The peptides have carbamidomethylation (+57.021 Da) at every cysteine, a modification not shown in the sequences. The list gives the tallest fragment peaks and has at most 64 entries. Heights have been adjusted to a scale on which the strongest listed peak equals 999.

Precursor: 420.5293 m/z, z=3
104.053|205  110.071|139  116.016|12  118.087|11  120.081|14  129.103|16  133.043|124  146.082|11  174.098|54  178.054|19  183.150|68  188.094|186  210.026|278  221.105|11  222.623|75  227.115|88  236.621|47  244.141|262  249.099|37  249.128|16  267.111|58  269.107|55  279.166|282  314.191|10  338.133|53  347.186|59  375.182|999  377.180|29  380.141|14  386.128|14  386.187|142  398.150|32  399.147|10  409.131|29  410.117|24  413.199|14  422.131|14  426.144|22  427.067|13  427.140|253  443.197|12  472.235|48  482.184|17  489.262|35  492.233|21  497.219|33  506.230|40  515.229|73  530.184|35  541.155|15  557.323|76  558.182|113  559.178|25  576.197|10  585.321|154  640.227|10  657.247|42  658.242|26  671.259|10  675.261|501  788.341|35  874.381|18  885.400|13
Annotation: 118.087 y1 | 249.128 y2 | 386.187 y3 | 515.229 y4 | 675.261 y5 | 338.133 y5++ | 788.341 y6 | 885.400 y7 | 244.141 b2 | 375.182 b3 | 188.094 b3++ | 472.235 b4 | 236.621 b4++ | 585.321 b5 | 506.230 b8++ | 497.219 y4-H2O | 657.247 y5-H2O | 227.115 b2-NH3 | 347.186 a3 | 557.323 a5 | 249.099 int EH-H2O | 267.111 int EH | 269.107 int HM | 380.141 int EHM-H2O | 398.150 int EHM | 409.131 int CEH-H2O | 427.140 int CEH | 558.182 int CEHM | 104.053 immonium M | 110.071 immonium H | 133.043 immonium C(cam)
Peptide candidates:
1) SRMPICEHMV - almost certain, 99%
Modified residues: only the fixed ones | Calculated monoisotopic mass: 1258.5621 Da | Precursor error: +3.2 ppm | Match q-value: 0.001 | Source protein: Serine protease inhibitor Kazal-type 4 (SPINK4, O60575) | Residues: 32-41 | Species: Homo sapiens

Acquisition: Sample organism: Homo sapiens. Conditions of this sample: genotype: wild type. Keep in mind that nobody digested this sample with a protease before measuring it. Measured on Orbitrap Exploris 480.